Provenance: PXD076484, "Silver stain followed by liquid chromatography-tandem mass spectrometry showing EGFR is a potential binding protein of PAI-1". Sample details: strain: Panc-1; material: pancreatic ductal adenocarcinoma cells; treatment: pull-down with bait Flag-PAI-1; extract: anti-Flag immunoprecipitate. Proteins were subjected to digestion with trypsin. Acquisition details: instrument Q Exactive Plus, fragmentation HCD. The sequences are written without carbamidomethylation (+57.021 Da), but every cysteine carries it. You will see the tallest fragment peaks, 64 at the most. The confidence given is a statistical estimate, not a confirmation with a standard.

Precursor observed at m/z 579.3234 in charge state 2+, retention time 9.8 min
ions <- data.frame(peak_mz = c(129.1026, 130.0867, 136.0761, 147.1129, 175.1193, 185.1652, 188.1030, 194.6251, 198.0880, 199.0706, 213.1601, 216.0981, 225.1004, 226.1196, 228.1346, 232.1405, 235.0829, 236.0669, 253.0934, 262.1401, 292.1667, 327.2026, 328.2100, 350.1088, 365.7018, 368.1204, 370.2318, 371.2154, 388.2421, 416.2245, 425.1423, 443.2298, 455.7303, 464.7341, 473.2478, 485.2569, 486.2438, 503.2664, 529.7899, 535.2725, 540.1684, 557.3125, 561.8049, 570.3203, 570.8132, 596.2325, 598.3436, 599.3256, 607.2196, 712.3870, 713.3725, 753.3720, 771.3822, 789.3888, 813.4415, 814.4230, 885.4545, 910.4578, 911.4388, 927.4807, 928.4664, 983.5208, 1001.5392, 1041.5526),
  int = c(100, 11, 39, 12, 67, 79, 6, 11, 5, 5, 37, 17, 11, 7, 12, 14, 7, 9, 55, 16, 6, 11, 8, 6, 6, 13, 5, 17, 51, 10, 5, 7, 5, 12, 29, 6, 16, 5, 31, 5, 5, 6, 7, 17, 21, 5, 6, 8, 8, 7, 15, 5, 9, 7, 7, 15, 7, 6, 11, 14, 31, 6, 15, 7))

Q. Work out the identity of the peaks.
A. {"175.1193": "y1", "388.2421": "y3", "503.2664": "y4", "365.7018": "y6(2+)", "416.2245": "y7(2+)", "473.2478": "y8(2+)", "529.7899": "y9(2+)", "213.1601": "b2", "327.2026": "b3", "983.5208": "b9", "370.2318": "y3-H2O", "371.2154": "y3-NH3", "485.2569": "y4-H2O", "486.2438": "y4-NH3", "598.3436": "y5-H2O", "599.3256": "y5-NH3", "712.3870": "y6-H2O", "713.3725": "y6-NH3", "813.4415": "y7-H2O", "814.4230": "y7-NH3", "927.4807": "y8-H2O", "928.4664": "y8-NH3", "464.7341": "y8-NH3(2+)", "1041.5526": "y9-NH3", "753.3720": "b7-NH3", "185.1652": "a2", "570.3203": "prec-H2O(2+)", "570.8132": "prec-NH3(2+)", "188.1030": "int. NT-CO", "198.0880": "int. NT-H2O", "216.0981": "int. NT", "228.1346": "int. LN"}

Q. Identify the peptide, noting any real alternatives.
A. VLNTNIDGRR
Assignment confidence: 0.99
Also possible: none found